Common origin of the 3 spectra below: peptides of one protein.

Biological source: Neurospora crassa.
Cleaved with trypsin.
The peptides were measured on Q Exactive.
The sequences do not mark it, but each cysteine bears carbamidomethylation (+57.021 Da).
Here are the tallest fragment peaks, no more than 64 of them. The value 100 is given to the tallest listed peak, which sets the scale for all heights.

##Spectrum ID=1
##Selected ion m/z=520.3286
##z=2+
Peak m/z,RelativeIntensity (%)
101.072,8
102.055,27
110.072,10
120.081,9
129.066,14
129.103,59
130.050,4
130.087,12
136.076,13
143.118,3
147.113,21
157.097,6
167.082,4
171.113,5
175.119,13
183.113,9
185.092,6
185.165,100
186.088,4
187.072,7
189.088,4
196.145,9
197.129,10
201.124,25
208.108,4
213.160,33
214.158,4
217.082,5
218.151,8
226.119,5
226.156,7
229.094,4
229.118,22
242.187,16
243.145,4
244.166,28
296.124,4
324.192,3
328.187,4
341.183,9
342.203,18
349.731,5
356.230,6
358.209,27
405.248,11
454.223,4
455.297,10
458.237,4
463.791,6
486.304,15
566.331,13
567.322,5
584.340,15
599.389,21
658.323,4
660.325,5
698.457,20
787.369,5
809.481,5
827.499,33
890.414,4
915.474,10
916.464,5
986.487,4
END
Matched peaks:
* 147.113 = y(1)
* 244.166 = y(2)
* 358.209 = y(3)
* 486.304 = y(4)
* 599.389 = y(5)
* 698.457 = y(6)
* 349.731 = y(6)++
* 827.499 = y(7)
* 463.791 = y(8)++
* 213.160 = b(2)
* 342.203 = b(3)
* 129.103 = y(1)-H2O
* 130.087 = y(1)-NH3
* 226.156 = y(2)-H2O
* 341.183 = y(3)-NH3
* 405.248 = y(7)-H2O++
* 324.192 = b(3)-H2O
* 185.165 = a(2)
* 201.124 = int(VE-CO)
* 229.118 = int(VE)
* 242.187 = int(LK)
* 243.145 = int(KN)
* 328.187 = int(VEV)
* 356.230 = int(LKN)
* 455.297 = int(VLKN)
* 102.055 = imm(E)
Proposed peptide: LVEVLKNPK (99%)

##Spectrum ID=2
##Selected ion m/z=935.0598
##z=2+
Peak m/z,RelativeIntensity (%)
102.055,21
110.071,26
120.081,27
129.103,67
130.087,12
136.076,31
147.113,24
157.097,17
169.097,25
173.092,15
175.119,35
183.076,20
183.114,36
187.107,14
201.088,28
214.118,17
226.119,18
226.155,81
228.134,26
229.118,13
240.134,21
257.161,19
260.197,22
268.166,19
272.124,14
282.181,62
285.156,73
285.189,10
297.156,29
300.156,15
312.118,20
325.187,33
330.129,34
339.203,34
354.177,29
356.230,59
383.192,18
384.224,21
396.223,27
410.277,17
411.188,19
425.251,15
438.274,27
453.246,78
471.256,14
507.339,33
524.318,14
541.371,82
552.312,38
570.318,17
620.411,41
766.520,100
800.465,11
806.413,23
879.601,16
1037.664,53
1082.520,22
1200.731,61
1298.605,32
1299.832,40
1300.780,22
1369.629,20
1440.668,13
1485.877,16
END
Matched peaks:
* 147.113 = y(1)
* 260.197 = y(2)
* 541.371 = y(5)
* 766.520 = y(7)
* 879.601 = y(8)
* 1037.664 = y(10)
* 1200.731 = y(11)
* 228.134 = b(3)
* 285.156 = b(4)
* 384.224 = b(5)
* 471.256 = b(6)
* 129.103 = y(1)-H2O
* 130.087 = y(1)-NH3
* 453.246 = b(6)-H2O
* 552.312 = b(7)-H2O
* 257.161 = a(4)
* 356.230 = a(5)
* 214.118 = int(GVG)
* 282.181 = int(PAI)
* 410.277 = int(KPAI)
* 620.411 = int(PKPAII)
* 136.076 = imm(Y)
Proposed peptide: AGVGVSVVYGTLPKPAIIK (99%)

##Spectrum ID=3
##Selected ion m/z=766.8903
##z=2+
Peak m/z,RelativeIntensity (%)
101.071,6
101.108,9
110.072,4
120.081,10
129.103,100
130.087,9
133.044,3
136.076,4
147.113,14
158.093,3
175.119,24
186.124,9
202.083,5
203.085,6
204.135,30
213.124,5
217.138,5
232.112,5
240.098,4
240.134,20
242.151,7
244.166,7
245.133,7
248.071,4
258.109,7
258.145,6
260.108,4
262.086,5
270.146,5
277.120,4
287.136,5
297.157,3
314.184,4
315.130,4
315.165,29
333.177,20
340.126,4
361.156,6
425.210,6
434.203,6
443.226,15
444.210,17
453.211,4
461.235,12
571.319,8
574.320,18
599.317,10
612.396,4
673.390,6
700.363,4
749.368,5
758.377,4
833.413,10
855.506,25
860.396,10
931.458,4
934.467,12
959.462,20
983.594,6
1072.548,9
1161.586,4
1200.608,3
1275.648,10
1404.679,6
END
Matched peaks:
* 147.113 = y(1)
* 204.135 = y(2)
* 333.177 = y(3)
* 461.235 = y(4)
* 574.320 = y(5)
* 673.390 = y(6)
* 833.413 = y(7)
* 934.467 = y(8)
* 1161.586 = y(11)
* 1275.648 = y(13)
* 1404.679 = y(14)
* 258.145 = b(2)
* 315.165 = b(3)
* 599.317 = b(7)
* 700.363 = b(8)
* 860.396 = b(9)
* 959.462 = b(10)
* 1072.548 = b(11)
* 1200.608 = b(12)
* 129.103 = y(1)-H2O
* 130.087 = y(1)-NH3
* 186.124 = y(2)-H2O
* 443.226 = y(4)-H2O
* 444.210 = y(4)-NH3
* 240.134 = b(2)-H2O
* 297.157 = b(3)-H2O
* 101.108 = a(1)
* 571.319 = a(7)
* 758.377 = p-NH3++
* 232.112 = int(CV-CO)
* 240.098 = int(QE-H2O)
* 242.151 = int(LQ)
* 258.109 = int(QE)
* 260.108 = int(CV)
* 262.086 = int(TC)
* 315.130 = int(QEG)
* 361.156 = int(TCV)
* 101.071 = imm(Q)
* 133.044 = imm(C(cam))
Proposed peptide: KEGGGGITCVLQEGK (99%)

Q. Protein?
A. coproporphyrinogen oxidase (NCU01546, F5H9D4).

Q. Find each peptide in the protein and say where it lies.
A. KEGGGGITCVLQEGK (134-148), AGVGVSVVYGTLPKPAIIK (153-171), LVEVLKNPK (398-406).

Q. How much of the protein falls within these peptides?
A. Covered residues: 43/409 (11%).